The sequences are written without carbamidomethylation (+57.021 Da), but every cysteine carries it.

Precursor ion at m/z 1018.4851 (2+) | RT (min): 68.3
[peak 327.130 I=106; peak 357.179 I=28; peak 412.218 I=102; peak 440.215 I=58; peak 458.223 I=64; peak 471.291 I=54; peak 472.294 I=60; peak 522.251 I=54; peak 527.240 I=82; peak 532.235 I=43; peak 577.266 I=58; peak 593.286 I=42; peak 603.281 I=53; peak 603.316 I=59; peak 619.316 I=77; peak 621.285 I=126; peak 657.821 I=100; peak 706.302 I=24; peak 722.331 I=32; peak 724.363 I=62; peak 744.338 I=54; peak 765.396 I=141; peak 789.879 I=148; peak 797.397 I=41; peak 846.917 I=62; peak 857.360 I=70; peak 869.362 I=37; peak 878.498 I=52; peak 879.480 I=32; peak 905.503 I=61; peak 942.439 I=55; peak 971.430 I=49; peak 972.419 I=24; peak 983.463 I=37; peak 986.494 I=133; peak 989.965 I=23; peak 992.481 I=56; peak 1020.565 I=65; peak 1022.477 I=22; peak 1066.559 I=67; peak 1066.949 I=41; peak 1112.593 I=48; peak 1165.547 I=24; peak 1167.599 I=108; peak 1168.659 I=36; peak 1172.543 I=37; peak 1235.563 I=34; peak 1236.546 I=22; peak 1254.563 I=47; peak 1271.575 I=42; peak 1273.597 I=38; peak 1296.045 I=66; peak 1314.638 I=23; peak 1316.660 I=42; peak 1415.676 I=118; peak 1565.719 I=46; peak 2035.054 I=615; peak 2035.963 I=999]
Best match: EASGLYTM[+15.9949]TSTLFM[+15.9949]QPVK (0.90)
Error: -4.2 ppm
Share of listed intensity explained: 47%
Bond coverage: 7 of 17
Observed mass: 2034.956 Da
Residues whose order the peaks leave open: E1-L5, S10-L12, F13-M14, Q15-K18
Fragment annotation:
2035.963 precursor
789.879 y13^2
765.396 y6
621.285 b6
1415.676 y12
1167.599 y10
327.130 b4-H2O
657.821 y11^2
1066.559 y9
458.223 b5
440.215 b5-H2O
471.291 y4
603.281 b6-H2O
593.286 a6
1271.575 b12
869.362 b8
722.331 b7
1314.638 y11

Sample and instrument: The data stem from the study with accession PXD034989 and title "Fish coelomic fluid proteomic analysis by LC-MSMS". Protease used: trypsin. MS/MS acquired on timsTOF Pro.